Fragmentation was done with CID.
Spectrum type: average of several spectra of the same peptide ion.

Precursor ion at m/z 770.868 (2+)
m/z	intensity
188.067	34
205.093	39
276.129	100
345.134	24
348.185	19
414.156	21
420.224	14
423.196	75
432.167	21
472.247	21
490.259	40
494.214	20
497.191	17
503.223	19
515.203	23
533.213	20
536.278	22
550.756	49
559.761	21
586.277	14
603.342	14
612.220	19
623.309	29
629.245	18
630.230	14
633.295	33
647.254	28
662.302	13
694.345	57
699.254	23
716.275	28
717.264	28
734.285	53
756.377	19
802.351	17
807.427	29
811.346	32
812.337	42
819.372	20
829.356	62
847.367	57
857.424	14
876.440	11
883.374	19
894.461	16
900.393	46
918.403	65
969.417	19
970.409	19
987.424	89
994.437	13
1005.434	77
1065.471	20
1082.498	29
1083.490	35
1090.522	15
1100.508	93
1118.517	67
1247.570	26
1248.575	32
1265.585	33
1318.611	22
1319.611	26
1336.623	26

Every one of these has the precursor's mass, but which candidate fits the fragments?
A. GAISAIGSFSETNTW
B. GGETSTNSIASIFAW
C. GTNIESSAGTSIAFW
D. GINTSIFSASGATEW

Answer: B
Looking at matched b and y ions, we get 2 for A, 19 for B, 8 for C and 2 for D.

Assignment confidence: 99%
Annotation:
| m/z | ion |
|---|---|
| 205.09 | y(1) |
| 276.13 | y(2) |
| 345.13 | b(4) |
| 348.19 | int. SIF |
| 414.16 | b(5)-H2O |
| 423.20 | y(3) |
| 432.17 | b(5) |
| 515.20 | b(6)-H2O |
| 533.21 | b(6) |
| 536.28 | y(4) |
| 623.31 | y(5) |
| 629.25 | b(7)-H2O |
| 630.23 | b(7)-NH3 |
| 647.25 | b(7) |
| 694.35 | y(6) |
| 716.28 | b(8)-H2O |
| 717.26 | b(8)-NH3 |
| 734.29 | b(8) |
| 807.43 | y(7) |
| 819.37 | a(9) |
| 829.36 | b(9)-H2O |
| 847.37 | b(9) |
| 876.44 | y(8)-H2O |
| 894.46 | y(8) |
| 900.39 | b(10)-H2O |
| 918.40 | b(10) |
| 987.42 | b(11)-H2O |
| 1005.43 | b(11) |
| 1090.52 | a(12) |
| 1100.51 | b(12)-H2O |
| 1118.52 | b(12) |
| 1247.57 | b(13)-H2O |
| 1248.58 | b(13)-H2O isotope |
| 1265.59 | b(13) |
| 1318.61 | b(14)-H2O |
| 1319.61 | b(14)-H2O isotope |
| 1336.62 | b(14) |